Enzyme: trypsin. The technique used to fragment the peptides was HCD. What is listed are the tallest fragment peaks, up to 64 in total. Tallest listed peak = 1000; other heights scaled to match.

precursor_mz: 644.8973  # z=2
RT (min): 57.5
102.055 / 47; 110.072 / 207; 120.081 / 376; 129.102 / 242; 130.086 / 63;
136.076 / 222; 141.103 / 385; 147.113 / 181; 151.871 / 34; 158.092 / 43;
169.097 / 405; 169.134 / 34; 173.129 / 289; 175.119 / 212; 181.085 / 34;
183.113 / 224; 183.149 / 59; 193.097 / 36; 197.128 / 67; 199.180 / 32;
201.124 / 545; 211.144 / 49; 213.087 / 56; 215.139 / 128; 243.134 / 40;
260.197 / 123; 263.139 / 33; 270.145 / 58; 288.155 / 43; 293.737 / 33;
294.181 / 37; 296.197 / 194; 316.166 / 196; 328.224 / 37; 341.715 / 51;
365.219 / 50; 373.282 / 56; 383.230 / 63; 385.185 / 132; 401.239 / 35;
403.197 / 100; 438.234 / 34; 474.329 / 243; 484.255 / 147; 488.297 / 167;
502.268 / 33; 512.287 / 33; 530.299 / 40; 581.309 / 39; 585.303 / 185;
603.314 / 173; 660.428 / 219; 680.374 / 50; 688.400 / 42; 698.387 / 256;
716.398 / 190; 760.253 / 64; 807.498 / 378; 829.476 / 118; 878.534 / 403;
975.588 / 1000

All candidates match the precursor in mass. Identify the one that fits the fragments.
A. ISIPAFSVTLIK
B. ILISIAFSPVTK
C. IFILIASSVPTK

Chosen: A (ISIPAFSVTLIK).

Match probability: 99%
Fragment assignments: [(120.081, "immonium F"), (129.102, "y1-H2O"), (130.086, "y1-NH3"), (141.103, "int. PA-CO"), (147.113, "y1"), (169.097, "int. PA"), (173.129, "a2"), (183.113, "b2-H2O"), (183.149, "int. IP-CO"), (197.128, "int. TL-H2O"), (201.124, "b2"), (211.144, "int. IP"), (215.139, "int. TL"), (260.197, "y2"), (270.145, "int. SVT-H2O"), (288.155, "int. SVT"), (296.197, "b3-H2O"), (316.166, "int. PAF"), (328.224, "int. TLI"), (373.282, "y3"), (401.239, "int. SVTL"), (403.197, "int. PAFS"), (474.329, "y4"), (488.297, "y9²⁺"), (502.268, "int. PAFSV"), (603.314, "int. PAFSVT"), (660.428, "y6"), (688.400, "a7"), (698.387, "b7-H2O"), (716.398, "b7"), (807.498, "y7"), (878.534, "y8"), (975.588, "y9")]